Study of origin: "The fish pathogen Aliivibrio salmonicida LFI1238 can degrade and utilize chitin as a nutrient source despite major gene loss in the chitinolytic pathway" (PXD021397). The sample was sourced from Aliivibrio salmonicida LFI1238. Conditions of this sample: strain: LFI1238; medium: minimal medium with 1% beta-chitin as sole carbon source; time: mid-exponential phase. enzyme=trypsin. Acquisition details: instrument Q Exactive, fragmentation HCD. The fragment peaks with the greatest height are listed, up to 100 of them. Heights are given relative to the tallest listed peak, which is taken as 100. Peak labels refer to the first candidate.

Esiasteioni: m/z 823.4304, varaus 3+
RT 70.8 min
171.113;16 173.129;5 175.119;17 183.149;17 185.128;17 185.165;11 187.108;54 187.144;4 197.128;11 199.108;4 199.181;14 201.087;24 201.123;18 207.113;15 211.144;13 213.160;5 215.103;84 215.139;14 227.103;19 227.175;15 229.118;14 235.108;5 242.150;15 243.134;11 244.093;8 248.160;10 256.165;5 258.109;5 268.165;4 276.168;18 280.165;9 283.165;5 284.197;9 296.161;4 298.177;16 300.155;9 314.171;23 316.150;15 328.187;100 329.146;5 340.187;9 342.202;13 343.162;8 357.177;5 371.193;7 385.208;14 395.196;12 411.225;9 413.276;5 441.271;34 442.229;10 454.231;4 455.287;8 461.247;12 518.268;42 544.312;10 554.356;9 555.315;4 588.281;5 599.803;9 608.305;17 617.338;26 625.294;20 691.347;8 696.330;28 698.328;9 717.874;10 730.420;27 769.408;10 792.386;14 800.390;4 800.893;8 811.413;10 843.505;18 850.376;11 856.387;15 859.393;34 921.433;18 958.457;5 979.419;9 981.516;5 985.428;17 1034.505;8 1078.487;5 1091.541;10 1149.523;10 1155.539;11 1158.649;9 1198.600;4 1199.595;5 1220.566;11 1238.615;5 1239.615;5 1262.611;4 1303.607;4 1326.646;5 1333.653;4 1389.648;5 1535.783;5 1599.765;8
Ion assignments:
248.16 → y2 +TK
395.20 → y3 +M(ox)
608.31 → y6 +GGV
856.39 → y8 +TM(ox)
985.43 → y9 +E
1155.54 → y11 +GI
1389.65 → y13 +SF
1599.77 → y15 +PL
800.39 → y15 2+
215.10 → b2 +DV
328.19 → b3 +L
441.27 → b4 +L
554.36 → b5 +L
544.31 → y6-CH4SO
691.35 → y7-CH4SO
792.39 → y8-CH4SO
921.43 → y9-CH4SO
1091.54 → y11-CH4SO
1238.62 → y12-CH4SO
1535.78 → y15-CH4SO
187.11 → a2
413.28 → a4
280.17 → int(VTP-H2O)
298.18 → int(VTP)
300.16 → int(GIE)
316.15 → int(DVT)
342.20 → int(LLD)
455.29 → int(LLLD)
800.89 → y15 2+ iso1
1239.62 → y12-CH4SO iso1
Interpretation: DVLLLDVTPLSFGIETM(ox)GGVM(ox)TK
Conf.: confident, 99%
Calculated mass: 2467.2590 Da; Intensity explained: 40%; Bond coverage: 12 of 22; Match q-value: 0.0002; From protein: Chaperone protein DnaK (dnaK, B6EKA1); Organism: Aliivibrio salmonicida; Order taken from the database: D1-V2, D6-T8, P9-L10, S11-F12, G13-I14, T16-M17, G18-V20, T22-K23